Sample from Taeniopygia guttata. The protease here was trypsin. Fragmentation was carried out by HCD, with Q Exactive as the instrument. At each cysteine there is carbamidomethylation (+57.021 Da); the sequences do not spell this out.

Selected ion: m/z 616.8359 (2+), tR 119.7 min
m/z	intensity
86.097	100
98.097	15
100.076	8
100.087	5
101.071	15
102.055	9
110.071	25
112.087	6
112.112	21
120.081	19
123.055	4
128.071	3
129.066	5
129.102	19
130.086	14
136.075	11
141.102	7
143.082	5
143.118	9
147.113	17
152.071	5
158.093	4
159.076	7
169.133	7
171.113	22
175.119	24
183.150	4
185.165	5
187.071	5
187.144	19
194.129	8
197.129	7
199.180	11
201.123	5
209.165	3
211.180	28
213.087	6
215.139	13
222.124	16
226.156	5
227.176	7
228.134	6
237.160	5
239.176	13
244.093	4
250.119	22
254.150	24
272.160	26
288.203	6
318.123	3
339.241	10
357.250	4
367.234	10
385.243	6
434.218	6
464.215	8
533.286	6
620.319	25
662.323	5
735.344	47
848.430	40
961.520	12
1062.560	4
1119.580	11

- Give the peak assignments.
  175.119 y(1) +R
434.218 y(3) +VC
533.286 y(4) +V
620.319 y(5) +S
735.344 y(6) +D
848.430 y(7) +L
961.520 y(8) +L
1062.560 y(9) +T
1119.580 y(10) +G
171.113 b(2) +IG
272.160 b(3) +T
385.243 b(4) +L
158.093 y(1)-NH3
318.123 y(2)-NH3
254.150 b(3)-H2O
367.234 b(4)-H2O
143.118 a(2)
357.250 a(4)
159.076 int GT
187.144 int TL-CO
197.129 int TL-H2O
199.180 int LL-CO
215.139 int TL
227.176 int LL
86.097 Imm-L/I
112.087 Imm-R-NH3

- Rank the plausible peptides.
  IGTLLDSVVCR
Conf.: 0.99

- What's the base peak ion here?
  mz=86.097; ion=Imm-L/I; description=the immonium ion of leucine or isoleucine